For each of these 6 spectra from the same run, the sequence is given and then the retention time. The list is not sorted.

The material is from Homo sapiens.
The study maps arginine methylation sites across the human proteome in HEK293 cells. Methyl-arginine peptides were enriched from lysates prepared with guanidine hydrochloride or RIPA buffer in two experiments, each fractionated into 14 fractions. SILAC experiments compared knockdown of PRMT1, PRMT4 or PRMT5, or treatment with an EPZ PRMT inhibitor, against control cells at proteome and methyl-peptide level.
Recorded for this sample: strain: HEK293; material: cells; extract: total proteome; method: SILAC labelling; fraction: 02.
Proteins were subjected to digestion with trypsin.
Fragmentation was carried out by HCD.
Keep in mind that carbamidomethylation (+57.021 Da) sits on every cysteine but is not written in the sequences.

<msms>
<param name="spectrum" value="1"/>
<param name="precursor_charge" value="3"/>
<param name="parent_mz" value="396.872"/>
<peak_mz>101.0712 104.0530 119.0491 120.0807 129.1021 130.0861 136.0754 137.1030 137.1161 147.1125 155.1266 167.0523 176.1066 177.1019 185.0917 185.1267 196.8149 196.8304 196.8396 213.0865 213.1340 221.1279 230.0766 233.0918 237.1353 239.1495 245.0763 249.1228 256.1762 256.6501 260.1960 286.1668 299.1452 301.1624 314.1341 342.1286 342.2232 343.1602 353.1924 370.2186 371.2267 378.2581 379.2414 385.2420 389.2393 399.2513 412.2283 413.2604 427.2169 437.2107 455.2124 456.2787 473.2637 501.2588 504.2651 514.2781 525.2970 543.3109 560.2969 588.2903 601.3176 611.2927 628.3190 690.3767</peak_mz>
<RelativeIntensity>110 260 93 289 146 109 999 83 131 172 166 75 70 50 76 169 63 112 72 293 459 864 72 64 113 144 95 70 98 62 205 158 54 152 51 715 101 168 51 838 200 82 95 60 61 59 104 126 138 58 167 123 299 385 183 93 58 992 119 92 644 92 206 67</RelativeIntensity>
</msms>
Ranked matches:
1) VRNMSPDEIK	confident, 99%
Fragment assignments: 104.0530 imm(M), 120.0807 b2-NH3++, 129.1021 y1-H2O, 130.0861 y1-NH3, 147.1125 y1, 177.1019 b3-NH3++, 239.1495 b2-NH3, 256.1762 b2, 260.1960 y2, 301.1624 y5++, 342.1286 PDE internal, 342.2232 a3, 353.1924 b3-NH3, 370.2186 b3, 371.2267 y3-H2O, 389.2393 y3, 455.2124 PDEI internal, 473.2637 a4, 501.2588 b4, 504.2651 y4, 560.2969 a5, 588.2903 b5, 601.3176 y5
Recorded at 16.4 min

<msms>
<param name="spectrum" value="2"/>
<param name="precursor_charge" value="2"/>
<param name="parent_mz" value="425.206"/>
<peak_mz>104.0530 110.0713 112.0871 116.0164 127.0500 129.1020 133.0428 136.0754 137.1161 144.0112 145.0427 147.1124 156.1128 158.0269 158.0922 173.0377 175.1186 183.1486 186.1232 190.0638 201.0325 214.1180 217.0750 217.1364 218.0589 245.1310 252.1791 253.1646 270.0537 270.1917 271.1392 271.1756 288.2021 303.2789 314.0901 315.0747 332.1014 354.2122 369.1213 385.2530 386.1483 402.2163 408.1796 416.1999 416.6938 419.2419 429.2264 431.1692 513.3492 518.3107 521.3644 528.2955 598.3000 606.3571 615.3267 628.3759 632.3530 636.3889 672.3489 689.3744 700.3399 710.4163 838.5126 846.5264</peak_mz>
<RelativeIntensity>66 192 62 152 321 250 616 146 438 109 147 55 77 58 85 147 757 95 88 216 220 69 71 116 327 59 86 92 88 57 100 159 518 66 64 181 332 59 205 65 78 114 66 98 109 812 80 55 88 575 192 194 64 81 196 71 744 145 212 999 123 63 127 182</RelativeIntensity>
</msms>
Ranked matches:
1) CGNVMLR	confident, 99%
Fragment assignments: 104.0530 imm(M), 112.0871 imm(R-NH3), 133.0428 a1, 158.0922 y1-NH3, 175.1186 y1, 186.1232 NV-CO internal, 190.0638 a2, 214.1180 NV internal, 217.1364 ML-CO internal, 218.0589 b2, 245.1310 ML internal, 270.1917 y2-H2O, 271.1392 GNV internal, 271.1756 y2-NH3, 288.2021 y2, 314.0901 b3-H2O, 315.0747 b3-NH3, 332.1014 b3, 402.2163 y3-NH3, 416.1999 p-H2O++, 416.6938 p-NH3++, 419.2419 y3, 431.1692 b4, 518.3107 y4, 615.3267 y5-NH3, 632.3530 y5, 672.3489 y6-NH3, 689.3744 y6
Recorded at 16.2 min

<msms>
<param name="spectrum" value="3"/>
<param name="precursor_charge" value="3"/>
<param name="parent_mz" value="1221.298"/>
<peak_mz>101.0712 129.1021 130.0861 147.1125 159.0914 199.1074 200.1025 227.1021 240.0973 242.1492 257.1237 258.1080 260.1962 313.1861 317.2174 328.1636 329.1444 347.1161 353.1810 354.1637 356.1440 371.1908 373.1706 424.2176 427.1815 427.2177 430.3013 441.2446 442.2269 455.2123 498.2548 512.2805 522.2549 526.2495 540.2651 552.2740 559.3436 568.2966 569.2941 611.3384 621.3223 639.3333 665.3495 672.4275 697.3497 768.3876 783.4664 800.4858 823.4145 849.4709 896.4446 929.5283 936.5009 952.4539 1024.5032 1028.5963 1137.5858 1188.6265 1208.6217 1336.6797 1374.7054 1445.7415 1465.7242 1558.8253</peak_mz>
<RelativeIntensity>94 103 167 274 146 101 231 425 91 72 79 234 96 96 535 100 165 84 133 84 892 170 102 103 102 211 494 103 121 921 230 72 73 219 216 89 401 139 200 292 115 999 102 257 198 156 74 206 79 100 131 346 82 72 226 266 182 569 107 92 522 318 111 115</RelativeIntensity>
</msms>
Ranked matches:
1) LAPEEVPLSAEAQAQQLAQELAWCVEQLELGLK	confident, 99%
Fragment assignments: 101.0712 imm(Q), 129.1021 y1-H2O, 130.0861 y1-NH3, 147.1125 y1, 159.0914 imm(W), 199.1074 PE-CO internal, 200.1025 AQ internal, 227.1021 PE internal, 240.0973 QE-H2O internal, 242.1492 QL internal, 257.1237 QQ internal, 258.1080 QE internal, 260.1962 y2, 313.1861 QLA internal, 317.2174 y3, 328.1636 QAQ internal, 329.1444 EAQ internal, 347.1161 WC internal, 353.1810 QEL-H2O internal, 356.1440 PEE internal, 371.1908 QEL internal, 427.1815 APEE internal, 430.3013 y4, 441.2446 AQQL internal, 442.2269 LAQE internal, 455.2123 PEEV internal, 498.2548 PLSAE internal, 522.2549 b5-H2O, 540.2651 b5, 559.3436 y5, 569.2941 PLSAEA internal, 611.3384 a6, 621.3223 b6-H2O, 639.3333 b6, 665.3495 PEEVPL internal, 672.4275 y6, 783.4664 y7-NH3, 800.4858 y7, 849.4709 b8, 929.5283 y8, 936.5009 b9, 1028.5963 y9, 1188.6265 y10, 1374.7054 y11, 1445.7415 y12, 1558.8253 y13
Recorded at 65.4 min

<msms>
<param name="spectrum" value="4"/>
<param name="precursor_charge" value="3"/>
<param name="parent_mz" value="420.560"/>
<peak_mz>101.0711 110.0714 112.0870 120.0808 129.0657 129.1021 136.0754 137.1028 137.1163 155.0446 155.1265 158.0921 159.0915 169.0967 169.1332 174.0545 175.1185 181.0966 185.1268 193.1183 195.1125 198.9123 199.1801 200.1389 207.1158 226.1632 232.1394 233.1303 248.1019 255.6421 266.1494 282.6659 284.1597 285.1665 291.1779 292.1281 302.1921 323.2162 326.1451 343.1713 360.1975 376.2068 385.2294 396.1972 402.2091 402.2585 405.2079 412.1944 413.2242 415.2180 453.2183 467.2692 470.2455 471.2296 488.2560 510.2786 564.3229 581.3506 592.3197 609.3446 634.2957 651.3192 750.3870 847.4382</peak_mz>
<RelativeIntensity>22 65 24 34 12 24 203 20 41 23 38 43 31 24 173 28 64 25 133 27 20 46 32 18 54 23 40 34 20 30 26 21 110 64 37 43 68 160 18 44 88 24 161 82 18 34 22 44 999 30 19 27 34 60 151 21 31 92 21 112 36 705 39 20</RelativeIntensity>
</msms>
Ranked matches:
1) RAGQPVYQQGR	fairly confident, 90%
Fragment assignments: 101.0711 imm(Q), 112.0870 imm(R-NH3), 129.0657 AG internal, 136.0754 imm(Y), 158.0921 y1-NH3, 175.1185 y1, 207.1158 b4++, 232.1394 y2, 255.6421 b5++, 285.1665 b3, 292.1281 YQ internal, 343.1713 y3-NH3, 360.1975 y3, 385.2294 a4, 396.1972 b4-NH3, 413.2242 b4, 470.2455 y4-H2O, 471.2296 y4-NH3, 488.2560 y4, 510.2786 b5, 581.3506 a6, 592.3197 b6-NH3, 609.3446 b6, 634.2957 y5-NH3, 651.3192 y5, 750.3870 y6, 847.4382 y7
Recorded at 8.1 min

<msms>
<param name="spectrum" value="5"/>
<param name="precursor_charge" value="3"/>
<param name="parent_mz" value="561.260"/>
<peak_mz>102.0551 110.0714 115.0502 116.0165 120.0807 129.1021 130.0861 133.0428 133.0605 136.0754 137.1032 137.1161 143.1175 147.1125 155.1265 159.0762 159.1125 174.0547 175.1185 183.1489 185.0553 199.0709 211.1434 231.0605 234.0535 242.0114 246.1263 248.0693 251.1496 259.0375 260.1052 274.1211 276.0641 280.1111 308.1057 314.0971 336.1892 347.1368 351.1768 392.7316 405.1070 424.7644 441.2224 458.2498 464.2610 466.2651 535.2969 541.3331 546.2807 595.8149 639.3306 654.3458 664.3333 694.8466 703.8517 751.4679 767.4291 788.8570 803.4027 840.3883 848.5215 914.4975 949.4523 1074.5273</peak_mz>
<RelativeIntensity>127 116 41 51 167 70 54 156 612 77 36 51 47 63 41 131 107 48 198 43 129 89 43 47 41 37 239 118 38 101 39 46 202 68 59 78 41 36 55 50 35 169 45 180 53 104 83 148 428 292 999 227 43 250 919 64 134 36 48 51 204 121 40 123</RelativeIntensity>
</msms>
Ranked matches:
1) DCESVCFIGRPWR	fairly confident, 90%
Fragment assignments: 102.0551 imm(E), 120.0807 imm(F), 133.0428 imm(C(cam)), 175.1185 y1, 248.0693 a2, 260.1052 VC internal, 276.0641 b2, 280.1111 CF-CO internal, 308.1057 CF internal, 336.1892 y5++, 347.1368 SVC internal, 392.7316 y6++, 405.1070 b3, 441.2224 y3-NH3, 458.2498 y3, 466.2651 y7++, 546.2807 y8++, 595.8149 y9++, 639.3306 y10++, 654.3458 y5-NH3, 694.8466 y11-H2O++, 703.8517 y11++, 767.4291 y6-NH3, 914.4975 y7-NH3, 1074.5273 y8-NH3
Recorded at 49.9 min

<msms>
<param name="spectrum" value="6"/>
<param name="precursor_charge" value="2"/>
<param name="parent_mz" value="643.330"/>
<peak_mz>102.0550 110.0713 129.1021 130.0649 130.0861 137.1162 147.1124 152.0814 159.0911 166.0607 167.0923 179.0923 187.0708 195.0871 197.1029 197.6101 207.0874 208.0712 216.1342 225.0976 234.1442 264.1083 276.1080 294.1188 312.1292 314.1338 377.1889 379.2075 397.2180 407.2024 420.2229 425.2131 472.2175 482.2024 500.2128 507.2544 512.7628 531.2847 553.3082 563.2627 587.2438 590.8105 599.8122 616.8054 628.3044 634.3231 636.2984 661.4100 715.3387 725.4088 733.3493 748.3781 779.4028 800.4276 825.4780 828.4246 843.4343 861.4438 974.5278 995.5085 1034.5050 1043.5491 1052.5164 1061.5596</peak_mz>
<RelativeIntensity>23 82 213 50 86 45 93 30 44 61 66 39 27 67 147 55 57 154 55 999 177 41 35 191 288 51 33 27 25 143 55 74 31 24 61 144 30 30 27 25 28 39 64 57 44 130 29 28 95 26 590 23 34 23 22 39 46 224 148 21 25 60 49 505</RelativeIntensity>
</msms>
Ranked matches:
1) SHSIKPESWSK	confident, 99%
Fragment assignments: 102.0550 imm(E), 110.0713 imm(H), 129.1021 y1-H2O, 130.0861 y1-NH3, 147.1124 y1, 159.0911 imm(W), 197.1029 a2, 207.0874 b2-H2O, 216.1342 y2-H2O, 225.0976 b2, 234.1442 y2, 294.1188 b3-H2O, 312.1292 b3, 314.1338 PES internal, 397.2180 a4, 407.2024 b4-H2O, 420.2229 y3, 425.2131 b4, 500.2128 PESW internal, 507.2544 y4, 531.2847 y9++, 553.3082 b5, 587.2438 PESWS internal, 590.8105 y10-H2O++, 599.8122 y10++, 634.3231 p-H2O++, 636.2984 y5, 715.3387 y6-H2O, 733.3493 y6, 779.4028 b7, 843.4343 y7-H2O, 861.4438 y7, 974.5278 y8, 1034.5050 b9-H2O, 1043.5491 y9-H2O, 1052.5164 b9, 1061.5596 y9
Recorded at 13.4 min